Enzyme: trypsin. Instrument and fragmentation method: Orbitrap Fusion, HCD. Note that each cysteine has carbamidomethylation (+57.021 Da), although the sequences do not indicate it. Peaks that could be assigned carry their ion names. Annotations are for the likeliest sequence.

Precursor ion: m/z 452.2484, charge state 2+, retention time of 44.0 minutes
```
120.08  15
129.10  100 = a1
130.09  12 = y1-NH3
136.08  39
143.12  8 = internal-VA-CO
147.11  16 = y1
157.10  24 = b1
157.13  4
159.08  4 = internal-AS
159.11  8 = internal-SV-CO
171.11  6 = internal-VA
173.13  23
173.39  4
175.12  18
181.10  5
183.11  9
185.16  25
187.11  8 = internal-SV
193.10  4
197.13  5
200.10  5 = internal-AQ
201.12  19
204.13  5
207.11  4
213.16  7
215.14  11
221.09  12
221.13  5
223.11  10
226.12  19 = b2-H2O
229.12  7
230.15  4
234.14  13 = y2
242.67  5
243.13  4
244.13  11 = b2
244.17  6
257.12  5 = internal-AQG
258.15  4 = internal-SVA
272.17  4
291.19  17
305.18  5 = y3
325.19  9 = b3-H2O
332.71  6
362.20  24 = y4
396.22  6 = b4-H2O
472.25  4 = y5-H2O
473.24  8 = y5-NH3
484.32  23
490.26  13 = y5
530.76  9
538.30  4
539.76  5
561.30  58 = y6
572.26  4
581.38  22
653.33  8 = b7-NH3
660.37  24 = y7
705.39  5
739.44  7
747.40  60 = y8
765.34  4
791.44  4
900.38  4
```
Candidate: [+43.0058]-ISVAQGASK
Estimated confidence: fairly high
Chemical formula: C37H66N12O14
Mass error: +0.1 ppm
Explained intensity: 56%
Bond coverage: 8 of 8
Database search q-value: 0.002
Order taken from the database: none